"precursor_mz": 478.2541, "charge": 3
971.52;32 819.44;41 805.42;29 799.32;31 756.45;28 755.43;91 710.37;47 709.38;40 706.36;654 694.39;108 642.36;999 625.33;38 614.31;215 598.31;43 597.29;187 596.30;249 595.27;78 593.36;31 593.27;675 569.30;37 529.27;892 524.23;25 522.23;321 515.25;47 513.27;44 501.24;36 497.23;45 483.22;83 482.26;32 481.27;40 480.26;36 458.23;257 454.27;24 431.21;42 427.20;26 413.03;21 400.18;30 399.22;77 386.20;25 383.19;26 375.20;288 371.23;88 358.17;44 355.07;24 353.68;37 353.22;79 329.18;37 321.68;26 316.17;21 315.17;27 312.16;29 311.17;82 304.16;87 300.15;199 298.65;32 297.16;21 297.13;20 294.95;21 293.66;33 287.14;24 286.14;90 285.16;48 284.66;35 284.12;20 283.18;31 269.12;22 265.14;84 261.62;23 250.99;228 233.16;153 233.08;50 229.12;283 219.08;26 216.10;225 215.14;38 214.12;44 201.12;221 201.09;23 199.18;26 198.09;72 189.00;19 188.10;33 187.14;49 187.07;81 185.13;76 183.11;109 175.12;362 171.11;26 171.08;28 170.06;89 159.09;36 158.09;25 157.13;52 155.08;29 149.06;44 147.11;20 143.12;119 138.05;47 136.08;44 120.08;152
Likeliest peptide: LDAVNTLLAM[+15.9949]AER [very high, 99%]
Modifications: oxidation on M10 | Molecular formula: C60H105N17O21S | Precursor mass error: +0.9 ppm | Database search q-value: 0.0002 | Source protein: Myoferlin (MYOF, Q9NZM1) | Taxon: Homo sapiens | Precursor neutral mass: 1431.740 Da | Order not shown by the fragments: L1-D2
Annotated peaks: 175.12 -> y1; 304.16 -> y2; 375.20 -> y3; 188.10 -> y3++; 522.23 -> y4; 261.62 -> y4++; 593.27 -> y5; 706.36 -> y6; 353.68 -> y6++; 819.44 -> y7; 229.12 -> b2; 300.15 -> b3; 399.22 -> b4; 513.27 -> b5; 614.31 -> b6; 158.09 -> y1-NH3; 287.14 -> y2-NH3; 358.17 -> y3-NH3; 458.23 -> y4-CH4SO; 529.27 -> y5-CH4SO; 642.36 -> y6-CH4SO; 321.68 -> y6-CH4SO++; 596.30 -> b6-H2O; 597.29 -> b6-NH3; 709.38 -> b7-H2O; 710.37 -> b7-NH3; 201.12 -> a2; 371.23 -> a4; 143.12 -> int AV-CO; 157.13 -> int LA-CO; 171.11 -> int AV; 185.13 -> int LA; 187.07 -> int DA; 187.14 -> int TL-CO; 198.09 -> int NT-H2O; 201.09 -> int AE; 214.12 -> int VN; 215.14 -> int TL; 216.10 -> int NT; 219.08 -> int AM[+15.9949]; 285.16 -> int AVN; 286.14 -> int DAV; 297.16 -> int VNT-H2O; 311.17 -> int NTL-H2O; 315.17 -> int VNT; 329.18 -> int NTL; 386.20 -> int AVNT; 400.18 -> int DAVN

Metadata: The study covers Homo sapiens and Mus musculus. Experimental condition: material: cerebrospinal fluid extracellular vesicles; extract: phosphatidylserine affinity capture (MagCapture), in-gel digestion. The protease here was trypsin. Acquisition details: instrument Q Exactive HF, fragmentation HCD.